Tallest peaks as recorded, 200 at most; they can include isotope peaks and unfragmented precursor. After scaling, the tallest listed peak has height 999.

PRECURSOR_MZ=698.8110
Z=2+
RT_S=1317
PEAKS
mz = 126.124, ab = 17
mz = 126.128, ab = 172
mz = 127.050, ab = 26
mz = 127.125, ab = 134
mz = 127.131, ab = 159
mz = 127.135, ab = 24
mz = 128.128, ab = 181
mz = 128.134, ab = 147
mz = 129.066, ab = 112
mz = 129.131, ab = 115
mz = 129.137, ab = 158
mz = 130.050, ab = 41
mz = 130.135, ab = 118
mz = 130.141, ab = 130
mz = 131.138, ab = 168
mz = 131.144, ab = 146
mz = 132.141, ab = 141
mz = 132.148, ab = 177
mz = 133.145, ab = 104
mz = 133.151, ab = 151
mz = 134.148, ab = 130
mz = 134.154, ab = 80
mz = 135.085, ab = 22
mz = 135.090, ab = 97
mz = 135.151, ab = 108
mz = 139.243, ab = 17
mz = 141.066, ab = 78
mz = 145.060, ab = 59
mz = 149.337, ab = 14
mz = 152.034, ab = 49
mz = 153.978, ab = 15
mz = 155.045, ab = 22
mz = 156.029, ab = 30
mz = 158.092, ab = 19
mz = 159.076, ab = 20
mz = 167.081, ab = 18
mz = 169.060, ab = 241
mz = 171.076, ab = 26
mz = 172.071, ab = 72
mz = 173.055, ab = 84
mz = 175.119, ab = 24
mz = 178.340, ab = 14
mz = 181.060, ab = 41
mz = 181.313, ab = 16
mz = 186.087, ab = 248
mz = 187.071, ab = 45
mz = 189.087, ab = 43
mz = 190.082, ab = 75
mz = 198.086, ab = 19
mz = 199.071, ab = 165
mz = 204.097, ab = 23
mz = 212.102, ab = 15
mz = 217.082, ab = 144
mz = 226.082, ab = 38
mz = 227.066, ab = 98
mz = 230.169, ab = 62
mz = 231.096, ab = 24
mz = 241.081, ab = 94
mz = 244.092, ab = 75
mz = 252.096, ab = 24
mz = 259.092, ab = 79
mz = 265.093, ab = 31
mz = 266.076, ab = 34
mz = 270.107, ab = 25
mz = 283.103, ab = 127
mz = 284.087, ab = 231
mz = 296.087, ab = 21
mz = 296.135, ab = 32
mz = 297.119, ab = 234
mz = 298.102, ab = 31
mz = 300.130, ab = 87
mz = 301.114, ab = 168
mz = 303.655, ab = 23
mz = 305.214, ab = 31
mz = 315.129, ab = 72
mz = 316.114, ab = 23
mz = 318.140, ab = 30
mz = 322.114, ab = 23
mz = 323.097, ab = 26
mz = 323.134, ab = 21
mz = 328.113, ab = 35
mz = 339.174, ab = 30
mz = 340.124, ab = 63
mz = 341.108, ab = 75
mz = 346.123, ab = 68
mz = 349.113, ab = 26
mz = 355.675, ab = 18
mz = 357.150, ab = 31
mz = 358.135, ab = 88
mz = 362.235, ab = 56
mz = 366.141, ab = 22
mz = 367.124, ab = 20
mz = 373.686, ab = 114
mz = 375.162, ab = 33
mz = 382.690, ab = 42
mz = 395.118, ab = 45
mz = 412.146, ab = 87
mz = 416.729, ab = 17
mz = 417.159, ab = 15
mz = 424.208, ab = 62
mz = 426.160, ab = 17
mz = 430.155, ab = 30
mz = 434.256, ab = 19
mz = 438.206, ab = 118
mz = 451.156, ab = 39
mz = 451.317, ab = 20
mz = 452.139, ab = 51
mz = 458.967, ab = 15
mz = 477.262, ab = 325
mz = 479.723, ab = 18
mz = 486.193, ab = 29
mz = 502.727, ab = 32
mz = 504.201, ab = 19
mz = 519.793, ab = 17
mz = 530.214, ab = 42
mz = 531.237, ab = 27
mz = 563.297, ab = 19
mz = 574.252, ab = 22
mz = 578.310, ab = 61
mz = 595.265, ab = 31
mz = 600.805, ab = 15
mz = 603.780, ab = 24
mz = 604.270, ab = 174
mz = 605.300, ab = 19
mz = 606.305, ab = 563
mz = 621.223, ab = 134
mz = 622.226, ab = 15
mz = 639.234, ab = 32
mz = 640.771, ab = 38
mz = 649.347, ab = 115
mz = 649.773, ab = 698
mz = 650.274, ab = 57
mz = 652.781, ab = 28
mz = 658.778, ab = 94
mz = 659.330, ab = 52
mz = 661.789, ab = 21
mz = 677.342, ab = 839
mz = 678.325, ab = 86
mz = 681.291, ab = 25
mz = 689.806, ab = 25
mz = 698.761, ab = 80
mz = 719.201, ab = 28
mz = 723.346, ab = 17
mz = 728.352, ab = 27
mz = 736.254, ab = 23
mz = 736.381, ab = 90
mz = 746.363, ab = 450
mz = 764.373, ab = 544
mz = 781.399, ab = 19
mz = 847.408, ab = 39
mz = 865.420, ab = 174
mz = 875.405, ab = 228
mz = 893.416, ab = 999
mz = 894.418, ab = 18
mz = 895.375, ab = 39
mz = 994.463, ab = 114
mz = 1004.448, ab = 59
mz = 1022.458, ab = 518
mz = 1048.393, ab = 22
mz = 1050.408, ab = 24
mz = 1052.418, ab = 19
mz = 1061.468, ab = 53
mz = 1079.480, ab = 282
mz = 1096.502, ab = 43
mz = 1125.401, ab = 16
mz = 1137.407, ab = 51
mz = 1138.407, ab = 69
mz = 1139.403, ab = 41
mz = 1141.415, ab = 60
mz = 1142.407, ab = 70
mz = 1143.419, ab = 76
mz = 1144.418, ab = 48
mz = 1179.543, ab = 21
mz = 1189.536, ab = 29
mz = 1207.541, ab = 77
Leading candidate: (tmtpro)-GDEASEEGQNG (confidence 0.99)
PTMs: a TMTpro tag on the N-terminus | Formula: C48[13C]7H86N14[15N]2O26 | Calculated monoisotopic mass: 1395.6075 Da | Matched intensity: 68% | Bond coverage: 9 of 10 | Measured neutral mass: 1395.607 Da | Specificity: one end was not made by the enzyme | Residues the ladder does not order: N10-G11
What each peak is: 126.124 = reporter, 126.128 = reporter, 127.125 = reporter, 127.131 = reporter, 127.135 = reporter, 128.128 = reporter, 128.134 = reporter, 129.131 = reporter, 129.137 = reporter, 130.135 = reporter, 130.141 = reporter, 131.138 = reporter, 131.144 = reporter, 132.141 = reporter, 132.148 = reporter, 133.145 = reporter, 133.151 = reporter, 134.148 = reporter, 134.154 = reporter, 135.151 = reporter, 141.066 = internal AS-18, 158.092 = internal GQ-28, 159.076 = internal AS, 169.060 = internal EG-18, 172.071 = y2-18, 173.055 = y2-17, 186.087 = internal GQ, 187.071 = internal EG, 189.087 = internal SE-28, 190.082 = y2, 199.071 = internal SE-18, 217.082 = internal SE, 231.096 = internal EE-28, 241.081 = internal EE-18, 259.092 = internal EE, 297.119 = internal EGQ-18, 298.102 = internal DEA-18, 300.130 = y3-18, 301.114 = y3-17, 305.214 = intact tag, 315.129 = internal EGQ, 316.114 = internal DEA, 318.140 = y3, 328.113 = internal SEE-18, 346.123 = internal SEE, 357.150 = y4-18, 358.135 = y4-17, 362.235 = b1, 375.162 = y4, 417.159 = internal EASE, 477.262 = b2, 486.193 = y5-18, 504.201 = y5, 578.310 = a3, 606.305 = b3, 649.347 = a4, 659.330 = b4-18, 677.342 = b4, 689.806 = precursor-18(2+), 736.381 = a5, 746.363 = b5-18, 764.373 = b5, 865.420 = a6, 875.405 = b6-18, 893.416 = b6, 894.418 = b6 iso1, 994.463 = a7, 1004.448 = b7-18, 1022.458 = b7, 1061.468 = b8-18, 1079.480 = b8, 1179.543 = a9, 1189.536 = b9-18, 1207.541 = b9

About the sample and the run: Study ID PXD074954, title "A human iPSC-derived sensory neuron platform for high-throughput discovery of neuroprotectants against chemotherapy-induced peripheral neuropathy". The sample derives from Homo sapiens. Experimental condition: run type: fraction series; extract: Fe-NTA phosphopeptide enrichment; fraction: 5. Enzymatic digestion was performed using trypsin. Data were collected with HCD fragmentation on Orbitrap Ascend.